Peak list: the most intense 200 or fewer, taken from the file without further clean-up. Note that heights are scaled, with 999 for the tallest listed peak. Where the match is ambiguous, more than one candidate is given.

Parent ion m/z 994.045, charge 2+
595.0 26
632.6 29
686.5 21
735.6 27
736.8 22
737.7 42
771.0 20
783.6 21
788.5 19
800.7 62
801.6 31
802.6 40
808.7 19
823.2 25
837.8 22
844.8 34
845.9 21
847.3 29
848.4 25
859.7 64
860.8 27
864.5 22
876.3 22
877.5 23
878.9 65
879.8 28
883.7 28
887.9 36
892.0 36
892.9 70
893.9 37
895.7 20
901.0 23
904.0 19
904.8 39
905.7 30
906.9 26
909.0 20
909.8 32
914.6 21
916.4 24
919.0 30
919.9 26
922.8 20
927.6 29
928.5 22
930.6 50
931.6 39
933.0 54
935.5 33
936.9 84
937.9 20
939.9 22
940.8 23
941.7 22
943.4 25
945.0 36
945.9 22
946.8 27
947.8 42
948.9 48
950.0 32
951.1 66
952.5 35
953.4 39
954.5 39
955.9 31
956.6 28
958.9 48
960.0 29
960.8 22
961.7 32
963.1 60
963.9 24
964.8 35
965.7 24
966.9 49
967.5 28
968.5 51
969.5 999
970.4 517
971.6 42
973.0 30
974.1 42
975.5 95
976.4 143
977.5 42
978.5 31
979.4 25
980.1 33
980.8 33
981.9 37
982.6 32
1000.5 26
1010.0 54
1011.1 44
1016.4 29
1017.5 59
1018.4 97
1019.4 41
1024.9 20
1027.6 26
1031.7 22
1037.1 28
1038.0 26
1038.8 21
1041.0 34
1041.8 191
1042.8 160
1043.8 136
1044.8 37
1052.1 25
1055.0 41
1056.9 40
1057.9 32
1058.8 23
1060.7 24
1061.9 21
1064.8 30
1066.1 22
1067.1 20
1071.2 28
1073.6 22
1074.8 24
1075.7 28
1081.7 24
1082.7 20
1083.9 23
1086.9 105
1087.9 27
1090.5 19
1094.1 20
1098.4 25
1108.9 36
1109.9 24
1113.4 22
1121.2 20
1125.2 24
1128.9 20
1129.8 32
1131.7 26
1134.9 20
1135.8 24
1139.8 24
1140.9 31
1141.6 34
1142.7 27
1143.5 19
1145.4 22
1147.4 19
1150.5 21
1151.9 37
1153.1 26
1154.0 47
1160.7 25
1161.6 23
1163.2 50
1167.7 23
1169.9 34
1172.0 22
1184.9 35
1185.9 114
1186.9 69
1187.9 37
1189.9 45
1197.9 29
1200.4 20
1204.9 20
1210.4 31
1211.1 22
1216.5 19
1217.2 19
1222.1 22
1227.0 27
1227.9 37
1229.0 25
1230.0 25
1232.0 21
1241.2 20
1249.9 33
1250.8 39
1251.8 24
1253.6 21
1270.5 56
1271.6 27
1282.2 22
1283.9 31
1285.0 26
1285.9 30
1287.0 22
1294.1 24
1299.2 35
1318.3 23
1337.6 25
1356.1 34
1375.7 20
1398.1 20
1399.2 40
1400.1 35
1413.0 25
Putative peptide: LSSSQWLVVGAGGIGSEVLK (high)
PTMs: none
Calculated mass: 1986.0786 Da
Residues whose order the peaks leave open: L1-V8, V9-A11, G12-I14, S16-K20
Peaks accounted for:
y6: 632.6
y9: 859.7
y12: 1086.9
b15: 1413.0
y13 or b12: 1185.9
y9 isotope: 860.8
y12 isotope: 1087.9

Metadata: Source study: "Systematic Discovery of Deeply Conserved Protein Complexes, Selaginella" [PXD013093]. Organism: Selaginella moellendorffii. Sample details: run type: fraction series; material: green tissue; extract: native protein extract, size exclusion chromatography; fraction: SEC fraction 20. Protease used: trypsin. Data were collected on Orbitrap Fusion Lumos. Fragment m/z values are accurate only to about 0.5.